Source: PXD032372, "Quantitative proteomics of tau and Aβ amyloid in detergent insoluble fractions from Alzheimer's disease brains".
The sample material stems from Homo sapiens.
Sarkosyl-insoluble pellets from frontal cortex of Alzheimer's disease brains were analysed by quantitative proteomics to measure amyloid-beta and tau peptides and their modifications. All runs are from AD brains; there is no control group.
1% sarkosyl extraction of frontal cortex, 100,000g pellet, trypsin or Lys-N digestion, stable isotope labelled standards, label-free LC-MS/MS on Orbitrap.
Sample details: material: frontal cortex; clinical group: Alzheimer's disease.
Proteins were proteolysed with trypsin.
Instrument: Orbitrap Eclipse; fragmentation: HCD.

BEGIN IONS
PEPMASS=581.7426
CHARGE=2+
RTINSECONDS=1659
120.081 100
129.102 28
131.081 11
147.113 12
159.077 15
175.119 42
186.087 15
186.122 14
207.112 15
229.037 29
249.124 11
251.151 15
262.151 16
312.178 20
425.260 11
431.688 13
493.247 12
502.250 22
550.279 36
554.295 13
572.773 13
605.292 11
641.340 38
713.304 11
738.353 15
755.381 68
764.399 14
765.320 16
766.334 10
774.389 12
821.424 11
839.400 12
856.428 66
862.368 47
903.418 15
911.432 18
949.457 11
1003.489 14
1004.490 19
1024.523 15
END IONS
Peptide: ANDPC[+57.0215]DLDSR, near certain, 99%
Mods: carbamidomethylation on C5; Precursor error: -1.2 ppm; Bond coverage: 6 of 9; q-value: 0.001; Measured neutral mass: 1161.471 Da
Labelled peaks: 175.119 y1, 186.087 b2, 262.151 y2, 431.688 y7^2, 605.292 y5, 765.320 y6, 862.368 y7